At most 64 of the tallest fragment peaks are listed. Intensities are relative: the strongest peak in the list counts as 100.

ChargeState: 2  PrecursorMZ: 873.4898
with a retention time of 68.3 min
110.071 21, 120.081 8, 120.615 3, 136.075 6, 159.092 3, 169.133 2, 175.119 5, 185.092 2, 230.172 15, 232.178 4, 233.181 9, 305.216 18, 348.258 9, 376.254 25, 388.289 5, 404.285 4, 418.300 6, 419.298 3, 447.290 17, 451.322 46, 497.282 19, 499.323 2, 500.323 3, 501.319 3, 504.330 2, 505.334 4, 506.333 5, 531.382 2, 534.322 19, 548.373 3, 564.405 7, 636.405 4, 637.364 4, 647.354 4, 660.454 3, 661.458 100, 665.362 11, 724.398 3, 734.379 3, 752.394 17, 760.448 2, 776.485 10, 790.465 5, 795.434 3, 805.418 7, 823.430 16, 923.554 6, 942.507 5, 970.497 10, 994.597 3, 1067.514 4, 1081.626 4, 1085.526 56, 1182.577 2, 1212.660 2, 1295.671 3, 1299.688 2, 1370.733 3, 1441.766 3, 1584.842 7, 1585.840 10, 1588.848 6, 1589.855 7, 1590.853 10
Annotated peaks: 451.322 = y1, 564.405 = y2, 661.458 = y3, 776.485 = y4, 923.554 = y5, 994.597 = y6, 1081.626 = y7, 1212.660 = y8, 1299.688 = y9, 1370.733 = y10, 376.254 = b1, 447.290 = b2, 534.322 = b3, 665.362 = b4, 752.394 = b5, 823.430 = b6, 970.497 = b7, 1085.526 = b8, 1182.577 = b9, 1295.671 = b10, 647.354 = b4-H2O, 734.379 = b5-H2O, 805.418 = b6-H2O, 1067.514 = b8-H2O, 348.258 = a1, 419.298 = a2, 506.333 = a3, 637.364 = a4, 724.398 = a5, 795.434 = a6, 942.507 = a7, 120.081 = immonium F, 305.216 = intact tag
Best hit: (+304.21)-AASMSAFDPLK(+304.21) (0.99)
Mods: a TMTpro tag on the N-terminus and a TMTpro tag on K11; Molecular formula: C66[13C]14H130N14[15N]4O22S; Mass error: -1.6 ppm; Matched intensity: 71%; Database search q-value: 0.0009; Protein match: Protein TFG (TFG, Q92734); Peptide ends: one end was not made by the enzyme

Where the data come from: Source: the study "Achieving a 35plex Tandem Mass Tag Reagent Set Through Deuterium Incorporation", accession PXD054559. The sample under study is from Homo sapiens. The sample: material: cells. Digestion protease: trypsin. Fragmentation type: HCD.